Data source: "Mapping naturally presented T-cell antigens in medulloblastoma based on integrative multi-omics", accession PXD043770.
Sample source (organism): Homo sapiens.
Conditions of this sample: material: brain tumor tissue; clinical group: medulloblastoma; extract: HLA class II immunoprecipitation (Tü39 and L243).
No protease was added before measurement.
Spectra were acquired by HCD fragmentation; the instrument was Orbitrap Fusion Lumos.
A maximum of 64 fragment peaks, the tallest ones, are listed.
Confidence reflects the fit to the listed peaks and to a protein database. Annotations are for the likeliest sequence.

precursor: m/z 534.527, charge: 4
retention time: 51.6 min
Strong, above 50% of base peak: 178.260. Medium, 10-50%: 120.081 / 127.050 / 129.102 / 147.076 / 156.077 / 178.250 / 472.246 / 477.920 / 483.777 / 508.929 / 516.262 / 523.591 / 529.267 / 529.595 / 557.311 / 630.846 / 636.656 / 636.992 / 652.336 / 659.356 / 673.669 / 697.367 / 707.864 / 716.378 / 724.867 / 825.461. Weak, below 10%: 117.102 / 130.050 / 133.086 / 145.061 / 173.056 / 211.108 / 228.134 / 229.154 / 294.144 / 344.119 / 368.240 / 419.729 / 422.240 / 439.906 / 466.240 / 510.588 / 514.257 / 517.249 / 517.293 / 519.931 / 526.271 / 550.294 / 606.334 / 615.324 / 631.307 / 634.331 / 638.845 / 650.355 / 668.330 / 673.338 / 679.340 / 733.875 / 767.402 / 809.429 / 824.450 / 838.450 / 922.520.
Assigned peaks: y1 +Q at 147.076, y2 +F at 294.144, y3 +K at 422.240, y4 +Q at 550.294, y5 +F at 697.367, y6 +K at 825.461, y12^2+ at 767.402, y15^3+ +NM[Oxidation]L at 636.656, y16^3+ +Q at 679.340, b2 +VQ at 228.134, b13^3+ at 529.267, y1-17 at 130.050, b2-17 at 211.108, imm(F) at 120.081, y15^3+ 13C at 636.992
Possible sequences:
  VQNM[Oxidation]LHWSQAVKFQKFQ (near certain, 99%)
Molecular formula: C98H147N27O25S
Calculated mass: 2134.0782 Da
Cleavages seen: 9 of 16
Precursor neutral mass: 2134.079 Da